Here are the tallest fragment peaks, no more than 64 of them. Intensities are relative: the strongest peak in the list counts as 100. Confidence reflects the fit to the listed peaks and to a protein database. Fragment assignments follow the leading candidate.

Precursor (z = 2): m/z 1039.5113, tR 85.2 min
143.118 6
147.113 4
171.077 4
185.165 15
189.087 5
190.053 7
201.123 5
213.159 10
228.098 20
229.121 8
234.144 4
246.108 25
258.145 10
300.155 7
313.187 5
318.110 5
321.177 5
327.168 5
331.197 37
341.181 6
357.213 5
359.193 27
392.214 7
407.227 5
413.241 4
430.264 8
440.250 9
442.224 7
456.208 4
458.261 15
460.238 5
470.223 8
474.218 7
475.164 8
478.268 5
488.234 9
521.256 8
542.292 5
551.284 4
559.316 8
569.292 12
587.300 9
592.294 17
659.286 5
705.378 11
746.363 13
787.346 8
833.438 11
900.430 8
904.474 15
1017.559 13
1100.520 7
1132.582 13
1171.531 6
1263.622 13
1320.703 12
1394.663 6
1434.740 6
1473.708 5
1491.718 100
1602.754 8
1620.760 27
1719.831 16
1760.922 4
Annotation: y1 147.113, y2 234.144, y3 321.177, y4 392.214, y5 521.256, y6 592.294, y7 705.378, y8 833.438, y9 904.474, y10 1017.559, y11 1132.582, y12 1263.622, y13 1394.663, y14 1491.718, y14^2 746.363, y15 1620.760, y16 1719.831, b2 189.087, b3 246.108, b4 359.193, b5 458.261, b6 587.300, y14-H2O 1473.708, y15-H2O 1602.754, b2-H2O 171.077, b3-H2O 228.098, b4-H2O 341.181, b5-H2O 440.250, b6-H2O 569.292, a4 331.197, a5 430.264, internal-IV-CO 185.165, internal-IV 213.159, internal-SGI 258.145, internal-DLA 300.155, internal-LAQ 313.187, internal-SGIV 357.213, internal-PMMD 475.164, internal-PMMDLA 659.286
Peptide call: TSGIVEPMMDLAQIAEASSK - confident, 99%
Modifications: none | Monoisotopic mass: 2077.0071 Da | Share of listed intensity explained: 77% | Bond coverage: 18 of 19 | Neutral mass: 2077.008 Da

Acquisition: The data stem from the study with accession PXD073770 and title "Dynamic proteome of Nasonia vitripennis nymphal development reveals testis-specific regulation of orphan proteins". Sample species: Nasonia vitripennis. Digestion: trypsin. The mass spectrometer used for acquisition was Q Exactive HF.